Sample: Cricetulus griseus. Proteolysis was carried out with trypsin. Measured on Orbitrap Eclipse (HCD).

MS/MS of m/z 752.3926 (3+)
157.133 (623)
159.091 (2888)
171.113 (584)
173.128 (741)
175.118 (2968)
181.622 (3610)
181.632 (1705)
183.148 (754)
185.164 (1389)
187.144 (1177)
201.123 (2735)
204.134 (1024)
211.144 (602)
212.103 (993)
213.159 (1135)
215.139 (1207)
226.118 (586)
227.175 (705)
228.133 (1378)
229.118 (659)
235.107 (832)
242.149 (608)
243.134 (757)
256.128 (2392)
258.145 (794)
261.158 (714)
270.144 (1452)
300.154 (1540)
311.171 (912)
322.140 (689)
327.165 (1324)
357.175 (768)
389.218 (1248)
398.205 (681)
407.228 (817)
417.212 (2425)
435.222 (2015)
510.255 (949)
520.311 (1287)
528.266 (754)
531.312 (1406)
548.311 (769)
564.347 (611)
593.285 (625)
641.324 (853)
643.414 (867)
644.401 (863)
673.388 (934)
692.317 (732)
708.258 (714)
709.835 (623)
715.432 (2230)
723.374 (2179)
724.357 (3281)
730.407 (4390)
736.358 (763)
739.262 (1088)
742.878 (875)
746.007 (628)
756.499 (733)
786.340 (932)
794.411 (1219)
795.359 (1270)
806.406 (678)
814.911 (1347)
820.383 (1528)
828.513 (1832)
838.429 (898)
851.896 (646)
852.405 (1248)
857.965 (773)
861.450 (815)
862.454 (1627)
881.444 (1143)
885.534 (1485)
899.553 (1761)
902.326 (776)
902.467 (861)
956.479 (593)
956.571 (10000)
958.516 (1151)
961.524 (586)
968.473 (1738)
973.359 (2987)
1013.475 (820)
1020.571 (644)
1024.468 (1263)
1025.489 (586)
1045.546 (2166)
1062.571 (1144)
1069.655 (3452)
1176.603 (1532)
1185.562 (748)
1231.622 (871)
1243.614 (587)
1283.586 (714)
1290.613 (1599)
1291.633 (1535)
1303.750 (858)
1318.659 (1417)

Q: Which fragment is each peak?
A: {"y(6)+": 673.388, "y(7)+": 730.407, "y(9)+": 958.516, "y(10)+": 1045.546, "y(11)+": 1231.622, "y(12)+": 1318.659, "y(15)++": 814.911, "b(2)+": 229.118, "b(3)+": 300.154, "b(5)+": 528.266, "b(8)+": 838.429, "y(15)-NH3++": 806.406, "b(5)-H2O+": 510.255, "a(2)+": 201.123, "immonium W": 159.091}

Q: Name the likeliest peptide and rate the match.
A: EVAIDVPNVSWSDIGGLENIK [near certain]